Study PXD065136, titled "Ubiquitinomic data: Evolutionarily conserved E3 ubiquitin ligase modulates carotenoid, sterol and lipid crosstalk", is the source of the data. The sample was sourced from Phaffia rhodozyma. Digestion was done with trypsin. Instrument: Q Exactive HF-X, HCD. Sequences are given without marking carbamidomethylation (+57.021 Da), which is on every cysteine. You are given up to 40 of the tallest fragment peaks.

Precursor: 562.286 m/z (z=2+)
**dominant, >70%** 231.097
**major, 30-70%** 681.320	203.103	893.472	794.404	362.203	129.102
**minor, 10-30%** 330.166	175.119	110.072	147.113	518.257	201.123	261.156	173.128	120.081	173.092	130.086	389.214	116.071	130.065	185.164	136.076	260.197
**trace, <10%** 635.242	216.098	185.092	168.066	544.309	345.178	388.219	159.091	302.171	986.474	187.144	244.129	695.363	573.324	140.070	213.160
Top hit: TEVLYEVDR
Certainty: 0.99
Modifications: none
Chemical formula: C49H78N12O18
Theoretical neutral mass: 1122.5557 Da
Backbone bonds with an ion: 6 of 8
Taxon: Phaffia rhodozyma
Measured neutral mass: 1122.557 Da
Residues the ladder does not order: T1-E2, V7-D8
Ions assigned: b2 231.097, y5 681.320, a2 203.103, y7 893.472, y6 794.404, b3 330.166, y1 175.119, y4 518.257, y3 389.214, internal VL-28 185.164, Y immonium 136.076, a3 302.171, internal VL 213.160